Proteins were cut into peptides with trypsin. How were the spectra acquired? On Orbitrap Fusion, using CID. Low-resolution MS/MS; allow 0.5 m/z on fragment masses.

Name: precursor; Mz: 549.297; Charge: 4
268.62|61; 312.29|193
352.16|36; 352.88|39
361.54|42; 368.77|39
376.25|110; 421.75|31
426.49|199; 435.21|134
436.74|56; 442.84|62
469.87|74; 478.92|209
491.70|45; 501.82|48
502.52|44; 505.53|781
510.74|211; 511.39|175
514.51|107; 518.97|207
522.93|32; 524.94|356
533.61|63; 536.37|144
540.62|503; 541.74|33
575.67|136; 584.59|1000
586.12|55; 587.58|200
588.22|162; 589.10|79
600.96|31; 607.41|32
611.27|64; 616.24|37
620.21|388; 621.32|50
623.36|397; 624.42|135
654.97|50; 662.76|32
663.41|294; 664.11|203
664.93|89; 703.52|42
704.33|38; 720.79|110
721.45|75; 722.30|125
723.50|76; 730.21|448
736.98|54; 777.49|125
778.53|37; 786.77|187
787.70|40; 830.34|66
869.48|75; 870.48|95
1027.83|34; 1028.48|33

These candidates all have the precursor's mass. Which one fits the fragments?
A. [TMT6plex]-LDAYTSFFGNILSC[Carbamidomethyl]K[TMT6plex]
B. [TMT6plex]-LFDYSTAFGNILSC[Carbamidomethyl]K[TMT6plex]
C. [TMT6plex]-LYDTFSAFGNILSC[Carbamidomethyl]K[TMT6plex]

Option C: [TMT6plex]-LYDTFSAFGNILSC[Carbamidomethyl]K[TMT6plex]. The b and y ions that match come to 9 for A, 10 for B and 16 for C.

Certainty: near certain, 99%
Annotated peaks: 376.25 (y1), 536.37 (y2), 623.36 (y3), 312.29 (y3++), 510.74 (y7++), 584.59 (y8++), 620.21 (y9++), 663.41 (y10++), 736.98 (y11++), 722.30 (b4), 869.48 (b5), 478.92 (b6++), 514.51 (b7++), 588.22 (b8++), 730.21 (b11++), 786.77 (b12++), 505.53 (b7-H2O++), 720.79 (b11-H2O++), 777.49 (b12-H2O++), 624.42 (y3 iso1)